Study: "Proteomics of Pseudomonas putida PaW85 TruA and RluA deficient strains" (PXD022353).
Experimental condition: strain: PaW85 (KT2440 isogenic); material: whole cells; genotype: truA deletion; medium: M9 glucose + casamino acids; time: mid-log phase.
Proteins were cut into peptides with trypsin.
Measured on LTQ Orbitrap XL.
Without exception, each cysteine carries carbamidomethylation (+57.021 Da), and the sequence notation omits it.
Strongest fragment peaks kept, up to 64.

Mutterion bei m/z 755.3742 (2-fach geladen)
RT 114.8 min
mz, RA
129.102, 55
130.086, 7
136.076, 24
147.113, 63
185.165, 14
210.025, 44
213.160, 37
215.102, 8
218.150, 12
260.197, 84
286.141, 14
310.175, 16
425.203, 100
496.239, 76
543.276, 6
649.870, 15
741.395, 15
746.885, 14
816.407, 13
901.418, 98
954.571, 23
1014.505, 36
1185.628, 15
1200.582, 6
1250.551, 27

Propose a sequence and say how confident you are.
* (pyro)-QVVDAICTHQDIK, probability 99%

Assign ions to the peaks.
147.113 [y1], 260.197 [y2], 741.395 [y6], 901.418 [y7], 1014.505 [y8], 543.276 [y9^2], 1200.582 [y10], 310.175 [b3], 425.203 [b4], 496.239 [b5], 1250.551 [b11], 129.102 [y1-H2O], 130.086 [y1-NH3], 215.102 [internal-VD], 286.141 [internal-VDA]